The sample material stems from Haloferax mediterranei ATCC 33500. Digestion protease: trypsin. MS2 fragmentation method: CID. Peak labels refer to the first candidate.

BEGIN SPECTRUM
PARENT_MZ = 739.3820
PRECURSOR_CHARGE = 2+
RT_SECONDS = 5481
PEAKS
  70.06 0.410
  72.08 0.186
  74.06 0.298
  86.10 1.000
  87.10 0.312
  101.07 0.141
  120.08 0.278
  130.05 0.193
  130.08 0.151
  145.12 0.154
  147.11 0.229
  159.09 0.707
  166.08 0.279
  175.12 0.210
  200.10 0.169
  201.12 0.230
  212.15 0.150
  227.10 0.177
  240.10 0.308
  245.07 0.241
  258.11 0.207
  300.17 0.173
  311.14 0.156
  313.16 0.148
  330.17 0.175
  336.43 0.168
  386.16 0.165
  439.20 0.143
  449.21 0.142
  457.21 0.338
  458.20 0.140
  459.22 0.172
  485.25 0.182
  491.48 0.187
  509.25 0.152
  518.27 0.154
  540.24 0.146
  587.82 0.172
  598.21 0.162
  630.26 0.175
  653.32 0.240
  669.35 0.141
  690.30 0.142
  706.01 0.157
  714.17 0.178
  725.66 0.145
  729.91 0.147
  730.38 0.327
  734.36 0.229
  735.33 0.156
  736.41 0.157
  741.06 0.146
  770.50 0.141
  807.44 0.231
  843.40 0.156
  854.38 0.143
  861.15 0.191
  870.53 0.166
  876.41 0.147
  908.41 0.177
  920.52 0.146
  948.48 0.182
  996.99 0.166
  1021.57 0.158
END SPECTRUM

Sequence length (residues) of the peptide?
The peptide is 13 residues long.

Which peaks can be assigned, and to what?
m/z 86.10: L/I immonium
m/z 457.21: b4
m/z 730.38: parent-H2O^2
m/z 240.10: b2-H2O
m/z 74.06: T immonium
m/z 120.08: F immonium
m/z 653.32: b6-H2O
m/z 807.44: y7
m/z 175.12: y1
m/z 258.11: b2
m/z 130.05: b1
m/z 72.08: V immonium
m/z 386.16: b3
m/z 1021.57: y9
m/z 736.41: y6
m/z 920.52: y8
m/z 540.24: b5-H2O
m/z 439.20: b4-H2O
m/z 101.07: Q immonium

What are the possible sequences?
(+42.01)-SQQATIADLVSFR
ID confidence: 90%
Close rivals: none

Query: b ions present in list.
b1, b2, b3 and b4.